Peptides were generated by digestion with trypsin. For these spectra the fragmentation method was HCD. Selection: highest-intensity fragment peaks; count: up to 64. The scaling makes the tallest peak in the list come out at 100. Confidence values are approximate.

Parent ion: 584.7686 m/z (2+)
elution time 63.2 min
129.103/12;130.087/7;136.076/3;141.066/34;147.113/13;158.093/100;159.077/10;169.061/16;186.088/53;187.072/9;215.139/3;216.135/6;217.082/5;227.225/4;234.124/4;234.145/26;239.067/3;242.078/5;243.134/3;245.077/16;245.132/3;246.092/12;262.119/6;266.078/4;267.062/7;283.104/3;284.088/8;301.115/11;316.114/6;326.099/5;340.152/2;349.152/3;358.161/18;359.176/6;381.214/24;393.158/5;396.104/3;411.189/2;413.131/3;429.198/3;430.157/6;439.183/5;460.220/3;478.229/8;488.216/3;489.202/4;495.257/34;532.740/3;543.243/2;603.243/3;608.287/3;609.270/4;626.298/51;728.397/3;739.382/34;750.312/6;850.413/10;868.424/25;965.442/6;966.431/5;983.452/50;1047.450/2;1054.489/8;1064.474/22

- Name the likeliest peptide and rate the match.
  1. NADELMNFSK (99%)

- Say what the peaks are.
  129.103 = y1-H2O, 130.087 = y1-NH3, 147.113 = y1, 158.093 = a2, 159.077 = internal AD-CO, 169.061 = b2-NH3, 186.088 = b2, 187.072 = internal AD, 215.139 = internal EL-CO, 216.135 = y2-H2O, 217.082 = internal DE-CO, 234.124 = internal NF-CO, 234.145 = y2, 243.134 = internal EL, 245.077 = internal DE, 245.132 = internal LM, 246.092 = internal MN, 262.119 = internal NF, 283.104 = b3-H2O, 284.088 = b3-NH3, 301.115 = b3, 316.114 = internal ADE, 340.152 = internal DEL-H2O, 349.152 = internal NFS, 358.161 = internal DEL, 359.176 = internal LMN, 381.214 = y3, 393.158 = internal MNF, 413.131 = b4-NH3, 429.198 = internal ADEL, 430.157 = b4, 478.229 = y4-NH3, 488.216 = internal ELMN, 489.202 = internal DELM, 495.257 = y4, 543.243 = b5, 608.287 = y5-H2O, 609.270 = y5-NH3, 626.298 = y5, 739.382 = y6, 850.413 = y7-H2O, 868.424 = y7, 965.442 = y8-H2O, 966.431 = y8-NH3, 983.452 = y8, 1054.489 = y9

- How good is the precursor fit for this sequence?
  The calculated m/z comes out at 584.7688, for an error of -0.3 ppm.

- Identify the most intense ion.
  The peak at m/z 158.093 belongs to a2, i.e. the first 2 residues (NA), charge 1+, minus CO.

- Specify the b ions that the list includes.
  b2, b3, b4 and b5.

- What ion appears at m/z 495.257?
  Ion y4 is the peak at m/z 495.257: the last 4 residues (NFSK), charge 1+.